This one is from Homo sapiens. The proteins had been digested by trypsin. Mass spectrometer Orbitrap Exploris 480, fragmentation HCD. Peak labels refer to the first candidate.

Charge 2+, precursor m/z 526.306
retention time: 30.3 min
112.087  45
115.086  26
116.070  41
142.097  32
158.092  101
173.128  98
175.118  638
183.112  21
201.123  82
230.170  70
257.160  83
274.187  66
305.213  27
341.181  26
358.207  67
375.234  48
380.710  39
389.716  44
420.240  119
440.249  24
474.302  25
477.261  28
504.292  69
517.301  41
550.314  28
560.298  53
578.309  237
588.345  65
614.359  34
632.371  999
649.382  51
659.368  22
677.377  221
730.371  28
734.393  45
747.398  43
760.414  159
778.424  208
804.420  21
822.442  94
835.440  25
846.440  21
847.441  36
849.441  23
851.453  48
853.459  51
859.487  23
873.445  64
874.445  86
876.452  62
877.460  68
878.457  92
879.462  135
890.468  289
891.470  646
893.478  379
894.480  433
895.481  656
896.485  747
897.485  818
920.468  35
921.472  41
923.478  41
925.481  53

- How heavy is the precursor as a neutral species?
  The neutral mass is 1050.597 Da, from (m/z − 1.00728) × 2.

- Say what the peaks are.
  175.12 is y1, 274.19 is y2, 375.23 is y3, 474.30 is y4, 632.37 is y6, 420.24 is b1, 477.26 is b2, 578.31 is b3, 677.38 is b4, 778.42 is b5, 158.09 is y1-NH3, 257.16 is y2-NH3, 358.21 is y3-NH3, 614.36 is y6-H2O, 560.30 is b3-H2O, 659.37 is b4-H2O, 760.41 is b5-H2O, 859.49 is b6-H2O, 550.31 is a3, 649.38 is a4, 517.30 is precursor-H2O++, 112.09 is immonium R-NH3, 305.21 is intact tag

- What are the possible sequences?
  (tmtpro)-DGTVTVR 99%

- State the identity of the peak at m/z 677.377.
  m/z 677.377 is b4: the first 4 residues (DGTV), charge 1+.

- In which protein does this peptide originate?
  Filamin-A (FLNA, P21333), residues 1825 to 1831; number of other genes with the same peptide: 1.